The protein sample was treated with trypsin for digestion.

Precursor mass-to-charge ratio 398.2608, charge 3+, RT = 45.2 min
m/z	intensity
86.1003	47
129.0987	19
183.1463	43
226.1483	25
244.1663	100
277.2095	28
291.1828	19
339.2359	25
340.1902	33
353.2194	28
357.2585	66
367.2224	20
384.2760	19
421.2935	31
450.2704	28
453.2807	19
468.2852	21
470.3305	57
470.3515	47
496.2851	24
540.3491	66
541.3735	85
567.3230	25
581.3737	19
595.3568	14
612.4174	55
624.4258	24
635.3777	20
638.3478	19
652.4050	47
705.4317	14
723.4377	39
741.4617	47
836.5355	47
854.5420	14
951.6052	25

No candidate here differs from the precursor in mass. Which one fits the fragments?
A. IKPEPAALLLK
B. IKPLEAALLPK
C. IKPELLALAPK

B - IKPLEAALLPK. b and y ion matches: 5 for A, 15 for B and 9 for C.

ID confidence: 99%
Peak annotations:
244.17  y2
541.37  y5
357.26  y3
540.35  y10++
470.33  y4
612.42  y6
836.54  b8
86.10  a1
652.41  b6
741.46  y7
723.44  b7
340.19  int(PLE)
353.22  b7-H2O++
339.24  b3
951.61  y9
468.29  int(KPLE)
635.38  b6-NH3
291.18  b5++
581.37  b5
595.36  int(PLEAAL)
705.43  b7-H2O
854.54  y8